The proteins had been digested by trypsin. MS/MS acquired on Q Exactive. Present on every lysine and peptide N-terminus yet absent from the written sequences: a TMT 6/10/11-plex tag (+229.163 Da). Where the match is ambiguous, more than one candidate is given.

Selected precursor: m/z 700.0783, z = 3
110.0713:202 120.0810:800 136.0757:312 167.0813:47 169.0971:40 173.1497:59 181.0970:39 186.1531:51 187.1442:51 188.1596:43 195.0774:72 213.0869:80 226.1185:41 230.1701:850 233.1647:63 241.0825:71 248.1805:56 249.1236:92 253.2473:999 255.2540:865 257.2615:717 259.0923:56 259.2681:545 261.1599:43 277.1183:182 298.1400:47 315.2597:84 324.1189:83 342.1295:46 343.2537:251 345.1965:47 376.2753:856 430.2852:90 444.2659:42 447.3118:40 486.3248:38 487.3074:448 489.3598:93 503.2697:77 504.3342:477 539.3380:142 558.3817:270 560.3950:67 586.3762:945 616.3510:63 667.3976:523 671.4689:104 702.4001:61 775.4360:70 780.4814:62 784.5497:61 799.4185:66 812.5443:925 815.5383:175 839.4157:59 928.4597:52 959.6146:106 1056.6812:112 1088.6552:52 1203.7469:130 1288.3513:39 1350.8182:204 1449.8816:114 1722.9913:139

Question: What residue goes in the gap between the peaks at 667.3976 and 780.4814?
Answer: Gap 113.0838: leucine or isoleucine (L/I), residue mass 113.0841.

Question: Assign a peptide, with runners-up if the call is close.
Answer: LSGVILFEETLYQK
Probability correct: 99%

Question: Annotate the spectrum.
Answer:
376.2753  y1
504.3342  y2
667.3976  y3
780.4814  y4
343.2537  b1
430.2852  b2
487.3074  b3
586.3762  b4
812.5443  b6
959.6146  b7
1088.6552  b8
486.3248  y2-H2O
315.2597  a1
558.3817  a4
784.5497  a6
233.1647  internal LF-CO
241.0825  internal EE-H2O
249.1236  internal FE-CO
259.0923  internal EE
261.1599  internal LF
277.1183  internal FE
120.0810  F immonium
136.0757  Y immonium
230.1701  intact tag

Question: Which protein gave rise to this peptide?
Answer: Fructose-bisphosphate aldolase, cytoplasmic isozyme 1 (P46256, Pisum sativum), residues 69 to 82 (not unique: other genes encoding it, 3).